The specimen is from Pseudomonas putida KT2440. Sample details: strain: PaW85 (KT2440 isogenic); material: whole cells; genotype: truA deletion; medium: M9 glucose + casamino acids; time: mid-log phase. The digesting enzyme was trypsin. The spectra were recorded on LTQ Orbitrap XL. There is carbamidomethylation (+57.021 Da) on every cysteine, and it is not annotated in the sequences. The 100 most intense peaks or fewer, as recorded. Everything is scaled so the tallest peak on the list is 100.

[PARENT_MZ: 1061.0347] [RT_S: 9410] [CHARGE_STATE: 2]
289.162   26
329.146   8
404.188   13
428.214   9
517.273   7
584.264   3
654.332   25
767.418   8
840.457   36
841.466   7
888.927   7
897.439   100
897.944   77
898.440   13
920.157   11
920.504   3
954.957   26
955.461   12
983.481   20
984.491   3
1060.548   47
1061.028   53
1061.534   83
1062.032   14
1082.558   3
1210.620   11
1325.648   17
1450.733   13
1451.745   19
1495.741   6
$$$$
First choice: VIDPNSGLDQVTDLHLDGGR, probability 0.98
Modifications: none
Monoisotopic mass: 2120.0498 Da
Precursor mass error: +2.4 ppm
Intensity explained: 77%
Bonds covered: 12 of 19
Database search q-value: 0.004
Precursor neutral mass: 2120.055 Da
Labelled peaks: y17++ = 897.439, p++ isotope = 1061.534, y17++ isotope = 897.944, p++ = 1061.028, y3 = 289.162, y18++ = 954.957, y6 = 654.332, y9 = 983.481, y12 = 1325.648, p++ 2nd isotope = 1062.032, y17++ 2nd isotope = 898.440, y4 = 404.188, y18++ isotope = 955.461, y11 = 1210.620, y7 = 767.418, y17-NH3++ = 888.927, y5 = 517.273, y14 = 1495.741, y9 isotope = 984.491, y10 = 1082.558, PNSGLD internal = 584.264